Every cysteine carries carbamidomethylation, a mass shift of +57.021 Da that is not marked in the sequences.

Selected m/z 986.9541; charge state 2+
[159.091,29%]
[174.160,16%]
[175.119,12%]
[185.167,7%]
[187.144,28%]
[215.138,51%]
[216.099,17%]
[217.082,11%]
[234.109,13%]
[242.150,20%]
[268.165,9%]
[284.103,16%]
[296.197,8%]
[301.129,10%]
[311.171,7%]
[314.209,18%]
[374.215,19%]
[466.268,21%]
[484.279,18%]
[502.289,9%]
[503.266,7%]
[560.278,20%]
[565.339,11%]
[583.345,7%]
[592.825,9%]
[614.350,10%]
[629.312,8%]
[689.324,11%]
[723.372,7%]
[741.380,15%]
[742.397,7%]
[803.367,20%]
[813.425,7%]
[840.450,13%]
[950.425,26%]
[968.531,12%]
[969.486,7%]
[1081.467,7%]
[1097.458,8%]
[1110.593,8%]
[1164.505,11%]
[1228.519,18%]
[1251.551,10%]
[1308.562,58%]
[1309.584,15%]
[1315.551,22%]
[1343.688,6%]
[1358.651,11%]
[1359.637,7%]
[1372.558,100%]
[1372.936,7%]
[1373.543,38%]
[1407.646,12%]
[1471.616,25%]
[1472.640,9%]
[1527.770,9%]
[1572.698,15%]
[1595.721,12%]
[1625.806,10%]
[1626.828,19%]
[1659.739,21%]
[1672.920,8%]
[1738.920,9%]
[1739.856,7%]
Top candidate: TLVSTVGSMM(ox)FNEGEAQR [0.55]; alternatively TLVSTVGSM(ox)MFNEGEAQR [0.45]
The fragments leave the site open.
Precursor neutral mass: 1971.894 Da
Matched peaks for the leading candidate: 175.119 (y1), 374.215 (y3), 503.266 (y4), 560.278 (y5), 689.324 (y6), 803.367 (y7), 950.425 (y8), 1097.458 (y9), 1228.519 (y10), 1315.551 (y11), 1372.558 (y12), 1471.616 (y13), 1572.698 (y14), 1659.739 (y15), 215.138 (b2), 314.209 (b3), 502.289 (b5), 1251.551 (y11-CH4SO), 1308.562 (y12-CH4SO), 1407.646 (y13-CH4SO), 1595.721 (y15-CH4SO), 296.197 (b3-H2O), 484.279 (b5-H2O), 583.345 (b6-H2O), 187.144 (a2)

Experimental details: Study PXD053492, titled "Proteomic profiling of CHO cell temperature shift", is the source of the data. The sample is from Cricetulus griseus. Experimental condition: strain: CHO-K1 (monoclonal antibody producing); material: cells; medium: SFM-II; treatment: 37 °C (no shift). Protein cleavage by trypsin. Mass spectrometer: Orbitrap Eclipse. Fragmentation method: HCD.